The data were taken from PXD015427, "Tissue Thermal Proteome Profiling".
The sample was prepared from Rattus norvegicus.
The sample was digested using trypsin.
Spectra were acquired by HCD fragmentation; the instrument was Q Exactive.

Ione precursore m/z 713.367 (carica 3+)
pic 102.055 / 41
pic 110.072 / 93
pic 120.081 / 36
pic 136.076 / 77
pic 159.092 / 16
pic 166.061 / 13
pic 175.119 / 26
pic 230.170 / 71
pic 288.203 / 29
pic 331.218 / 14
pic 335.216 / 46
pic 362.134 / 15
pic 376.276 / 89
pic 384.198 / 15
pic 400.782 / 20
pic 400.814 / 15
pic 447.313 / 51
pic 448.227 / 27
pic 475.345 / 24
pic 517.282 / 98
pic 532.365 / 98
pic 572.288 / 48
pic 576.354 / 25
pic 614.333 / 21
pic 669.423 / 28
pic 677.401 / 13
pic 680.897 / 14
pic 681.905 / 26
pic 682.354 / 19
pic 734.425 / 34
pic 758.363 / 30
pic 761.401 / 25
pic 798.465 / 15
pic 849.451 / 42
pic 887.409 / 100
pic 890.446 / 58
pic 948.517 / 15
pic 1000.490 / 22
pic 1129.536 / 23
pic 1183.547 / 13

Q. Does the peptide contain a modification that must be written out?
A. Yes, this peptide carries a TMT 6/10/11-plex tag on the N-terminus and a TMT 6/10/11-plex tag on K15.

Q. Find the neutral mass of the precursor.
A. Computed: 2137.079 Da. Method: (m/z − 1.00728) × 3.

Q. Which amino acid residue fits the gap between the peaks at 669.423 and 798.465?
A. Difference 129.042, in line with glutamate (E) (residue mass 129.043).

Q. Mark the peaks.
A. 376.276 [y1 +K[+229.1629]]; 475.345 [y2 +V]; 532.365 [y3 +G]; 669.423 [y4 +H]; 335.216 [y4++]; 798.465 [y5 +E]; 517.282 [b3 +[+229.1629]-ATD]; 614.333 [b4 +P]; 761.401 [b5 +F]; 890.446 [b6 +E]; 102.055 [immonium E]; 110.072 [immonium H]; 120.081 [immonium F]; 136.076 [immonium Y]; 230.170 [tag ion]

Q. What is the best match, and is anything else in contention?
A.
- [+229.1629]-ATDPFEYESAEHGVK[+229.1629] (confidence 98%)